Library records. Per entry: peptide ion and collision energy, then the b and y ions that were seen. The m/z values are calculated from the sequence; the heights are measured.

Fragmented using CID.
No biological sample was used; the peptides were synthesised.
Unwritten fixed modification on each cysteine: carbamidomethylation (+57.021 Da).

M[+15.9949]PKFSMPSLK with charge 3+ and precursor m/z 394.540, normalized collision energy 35
147.113 : 2 (y1)
174.118 : 1 (y3(2+))
187.099 : 2 (b3(2+))
222.644 : 37 (y4(2+))
245.095 : 1 (b2)
260.197 : 3 (y2)
288.165 : 3 (y5(2+))
304.149 : 3 (b5(2+))
331.681 : 52 (y6(2+))
347.229 : 11 (y3)
369.669 : 39 (b6(2+))
373.190 : 45 (b3)
405.215 : 1 (y7(2+))
418.196 : 1 (b7(2+))
444.282 : 100 (y4)
461.712 : 2 (b8(2+))
469.262 : 3 (y8(2+))
517.789 : 20 (y9(2+))
518.254 : 20 (b9(2+))
520.259 : 2 (b4)
575.322 : 5 (y5)
607.291 : 6 (b5)
662.354 : 1 (y6)
738.331 : 10 (b6)
809.423 : 1 (y7)
922.416 : 1 (b8)

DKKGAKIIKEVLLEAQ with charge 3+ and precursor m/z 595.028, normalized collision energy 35
215.126 : 1 (b4(2+))
218.114 : 6 (y2)
244.129 : 1 (b2)
347.156 : 2 (y3)
371.235 : 1 (b7(2+))
372.224 : 1 (b3)
427.777 : 1 (b8(2+))
429.246 : 1 (b4)
460.240 : 2 (y4)
465.269 : 1 (y8(2+))
491.824 : 1 (b9(2+))
500.283 : 1 (b5)
521.811 : 1 (y9(2+))
556.345 : 1 (b10(2+))
573.324 : 3 (y5)
578.353 : 1 (y10(2+))
605.880 : 4 (b11(2+))
628.378 : 1 (b6)
642.400 : 1 (y11(2+))
662.422 : 11 (b12(2+))
672.393 : 1 (y6)
677.919 : 1 (y12(2+))
706.430 : 3 (y13(2+))
718.964 : 16 (b13(2+))
741.462 : 1 (b7)
770.477 : 6 (y14(2+))
783.485 : 32 (b14(2+))
801.435 : 1 (y7)
819.003 : 100 (b15(2+))
854.546 : 1 (b8)
929.530 : 1 (y8)
982.641 : 1 (b9)
1042.614 : 1 (y9)
1111.683 : 1 (b10)
1155.698 : 1 (y10)
1210.752 : 1 (b11)
1323.836 : 1 (b12)
1411.852 : 1 (y13)
1436.920 : 1 (b13)

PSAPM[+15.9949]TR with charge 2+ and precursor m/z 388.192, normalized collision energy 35
175.119 : 4 (y1)
185.092 : 33 (b2)
256.129 : 23 (b3)
260.631 : 6 (y4(2+))
276.167 : 3 (y2)
296.150 : 9 (y5(2+))
339.666 : 4 (y6(2+))
353.182 : 4 (b4)
423.202 : 2 (y3)
500.217 : 2 (b5)
520.255 : 100 (y4)
591.292 : 79 (y5)
601.265 : 3 (b6)
678.324 : 60 (y6)

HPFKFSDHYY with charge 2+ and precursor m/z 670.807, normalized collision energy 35
235.119 : 41 (b2)
329.179 : 3 (b5(2+))
345.145 : 19 (y2)
382.187 : 6 (b3)
416.169 : 4 (y6(2+))
430.208 : 6 (b7(2+))
480.217 : 2 (y7(2+))
482.203 : 18 (y3)
498.738 : 19 (b8(2+))
510.282 : 4 (b4)
580.270 : 100 (b9(2+))
597.230 : 9 (y4)
602.277 : 95 (y9(2+))
657.351 : 1 (b5)
684.262 : 3 (y5)
744.383 : 1 (b6)
831.331 : 6 (y6)
859.410 : 15 (b7)
959.426 : 14 (y7)
996.469 : 9 (b8)
1106.494 : 43 (y8)
1159.532 : 3 (b9)
1203.547 : 12 (y9)

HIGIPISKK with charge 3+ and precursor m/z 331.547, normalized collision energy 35
138.108 : 1 (y2(2+))
147.113 : 3 (y1)
181.624 : 1 (y3(2+))
211.132 : 2 (b4(2+))
251.150 : 7 (b2)
259.658 : 33 (b5(2+))
275.208 : 1 (y2)
286.692 : 100 (y5(2+))
308.172 : 8 (b3)
316.200 : 1 (b6(2+))
343.234 : 1 (y6(2+))
359.716 : 1 (b7(2+))
362.240 : 49 (y3)
371.745 : 5 (y7(2+))
421.256 : 88 (b4)
423.763 : 1 (b8(2+))
428.287 : 4 (y8(2+))
475.324 : 19 (y4)
518.309 : 3 (b5)
572.377 : 10 (y5)
631.393 : 1 (b6)
685.461 : 1 (y6)
718.425 : 1 (b7)
742.482 : 1 (y7)

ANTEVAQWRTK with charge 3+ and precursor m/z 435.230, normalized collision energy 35
147.113 : 2 (y1)
186.087 : 22 (b2)
202.634 : 1 (y3(2+))
248.160 : 1 (y2)
287.135 : 5 (b3)
295.674 : 2 (y4(2+))
359.703 : 3 (y5(2+))
395.222 : 14 (y6(2+))
404.262 : 1 (y3)
416.178 : 1 (b4)
444.756 : 27 (y7(2+))
509.277 : 37 (y8(2+))
515.246 : 2 (b5)
559.801 : 100 (y9(2+))
579.289 : 2 (b10(2+))
590.341 : 5 (y4)
616.823 : 24 (y10(2+))
714.342 : 1 (b7)
718.399 : 1 (y5)
789.437 : 1 (y6)

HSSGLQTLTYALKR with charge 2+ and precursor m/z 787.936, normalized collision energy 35
225.098 : 10 (b2)
303.214 : 7 (y2)
312.130 : 3 (b3)
356.175 : 5 (b7(2+))
369.152 : 9 (b4)
416.298 : 11 (y3)
432.769 : 3 (y7(2+))
463.241 : 2 (b9(2+))
482.236 : 23 (b5)
483.293 : 6 (y8(2+))
487.335 : 24 (y4)
544.772 : 10 (b10(2+))
547.322 : 5 (y9(2+))
580.291 : 4 (b11(2+))
610.294 : 26 (b6)
632.375 : 19 (y11(2+))
636.833 : 1 (b12(2+))
650.398 : 31 (y5)
675.891 : 29 (y12(2+))
700.880 : 11 (b13(2+))
711.342 : 13 (b7)
719.407 : 87 (y13(2+))
751.446 : 64 (y6)
824.426 : 17 (b8)
864.530 : 36 (y7)
925.474 : 11 (b9)
965.578 : 72 (y8)
1088.537 : 11 (b10)
1093.636 : 69 (y9)
1159.574 : 15 (b11)
1206.720 : 10 (y10)
1263.742 : 53 (y11)
1272.658 : 13 (b12)
1350.774 : 100 (y12)
1400.753 : 24 (b13)
1437.806 : 27 (y13)

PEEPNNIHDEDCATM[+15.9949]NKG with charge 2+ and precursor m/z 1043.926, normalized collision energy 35
318.177 : 4 (y3)
356.145 : 3 (b3)
465.213 : 4 (y4)
588.252 : 2 (b10(2+))
637.297 : 4 (y6)
681.284 : 3 (b6)
703.787 : 1 (y12(2+))
760.809 : 2 (y13(2+))
761.299 : 1 (b13(2+))
794.368 : 23 (b7)
797.328 : 37 (y7)
866.357 : 100 (y15(2+))
912.355 : 21 (y8)
930.878 : 3 (y16(2+))
931.427 : 32 (b8)
942.362 : 13 (b16(2+))
1006.410 : 28 (b17(2+))
1156.425 : 21 (y10)
1175.496 : 17 (b10)
1290.523 : 35 (b11)
1293.483 : 43 (y11)
1406.568 : 3 (y12)
1450.554 : 3 (b12)
1520.610 : 1 (y13)
1521.591 : 11 (b13)
1622.639 : 4 (b14)
1731.706 : 4 (y15)
1769.674 : 5 (b15)

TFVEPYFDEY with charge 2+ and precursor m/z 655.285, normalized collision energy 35
249.123 : 11 (b2)
311.124 : 5 (y2)
348.192 : 18 (b3)
426.151 : 47 (y3)
477.234 : 71 (b4)
573.219 : 14 (y4)
574.287 : 19 (b5)
736.282 : 1 (y5)
737.350 : 14 (b6)
833.335 : 100 (y6)
884.419 : 65 (b7)
962.378 : 11 (y7)
999.446 : 12 (b8)
1061.446 : 2 (y8)
1128.488 : 28 (b9)

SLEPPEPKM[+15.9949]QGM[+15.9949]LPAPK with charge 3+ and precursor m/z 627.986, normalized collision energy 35
201.123 : 5 (b2)
244.166 : 1 (y2)
330.166 : 7 (b3)
336.691 : 1 (y6(2+))
365.202 : 1 (y7(2+))
412.255 : 1 (y4)
427.219 : 1 (b4)
429.231 : 1 (y8(2+))
439.735 : 1 (b8(2+))
513.252 : 1 (b9(2+))
524.271 : 1 (b5)
525.340 : 1 (y5)
566.796 : 1 (y10(2+))
577.282 : 1 (b10(2+))
605.792 : 1 (b11(2+))
615.323 : 11 (y11(2+))
653.314 : 1 (b6)
672.375 : 1 (y6)
679.310 : 1 (b12(2+))
679.844 : 1 (y12(2+))
728.370 : 7 (y13(2+))
729.396 : 2 (y7)
735.852 : 1 (b13(2+))
750.367 : 1 (b7)
776.897 : 100 (y14(2+))
819.897 : 1 (b15(2+))
841.418 : 20 (y15(2+))
857.455 : 1 (y8)
868.423 : 1 (b16(2+))
878.462 : 1 (b8)
897.960 : 1 (y16(2+))
1004.490 : 1 (y9)
1025.497 : 1 (b9)
1132.585 : 1 (y10)
1210.577 : 1 (b11)
1229.638 : 1 (y11)
1358.681 : 1 (y12)